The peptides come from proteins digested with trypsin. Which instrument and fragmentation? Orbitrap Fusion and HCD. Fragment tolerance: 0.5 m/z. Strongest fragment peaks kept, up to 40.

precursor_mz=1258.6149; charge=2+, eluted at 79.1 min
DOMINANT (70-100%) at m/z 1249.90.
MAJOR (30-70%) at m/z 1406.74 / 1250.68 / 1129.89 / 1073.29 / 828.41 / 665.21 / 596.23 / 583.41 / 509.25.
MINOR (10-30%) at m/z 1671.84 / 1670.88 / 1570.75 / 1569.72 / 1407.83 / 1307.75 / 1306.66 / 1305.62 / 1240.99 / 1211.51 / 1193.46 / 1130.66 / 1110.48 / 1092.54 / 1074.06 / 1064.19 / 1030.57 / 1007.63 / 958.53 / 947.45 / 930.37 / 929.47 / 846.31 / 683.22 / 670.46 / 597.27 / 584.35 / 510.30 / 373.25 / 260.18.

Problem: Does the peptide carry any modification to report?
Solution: Yes, it carries acetylation on the N-terminus.

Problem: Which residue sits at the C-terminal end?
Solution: Lysine, K.

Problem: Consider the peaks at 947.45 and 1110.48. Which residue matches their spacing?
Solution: Measured gap 163.03 versus residue mass 163.06: a match to tyrosine (Y).

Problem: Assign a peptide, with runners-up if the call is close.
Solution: [Acetyl]-TDIHSSYTYTGSMTSATSPIILK [almost certain]

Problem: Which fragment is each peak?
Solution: 260.18 = y2 | 373.25 = y3 | 509.25 = b4 | 510.30 = b4 13C | 583.41 = y5 | 584.35 = y5 13C | 596.23 = b5 | 597.27 = b5 13C | 665.21 = b6-H2O | 670.46 = y6 | 683.22 = b6 | 828.41 = b7-H2O | 846.31 = b7 | 929.47 = y9 or b8-H2O | 947.45 = b8 | 1030.57 = y10 | 1064.19 = y20-H2O++ | 1073.29 = y20++ | 1092.54 = b9-H2O | 1110.48 = b9 | 1129.89 = y21++ | 1193.46 = b10-H2O | 1211.51 = b10 | 1249.90 = prec-H2O++ | 1305.62 = y13 | 1306.66 = y13 13C | 1406.74 = y14 | 1407.83 = y14 13C | 1569.72 = y15 or b14-H2O | 1670.88 = y16 | 1671.84 = y16 13C

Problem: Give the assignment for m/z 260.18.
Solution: mz=260.18; ion=y2; description=the last 2 residues (LK), charge 1+

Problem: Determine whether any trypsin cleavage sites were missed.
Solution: No, none.

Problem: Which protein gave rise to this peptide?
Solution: Isoform 3 of Catenin alpha-2 (Ctnna2, Q61301-3), residues 2 to 24.

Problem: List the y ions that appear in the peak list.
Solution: y2, y3, y5, y6, y10, y13, y14, y16, y20 and y21.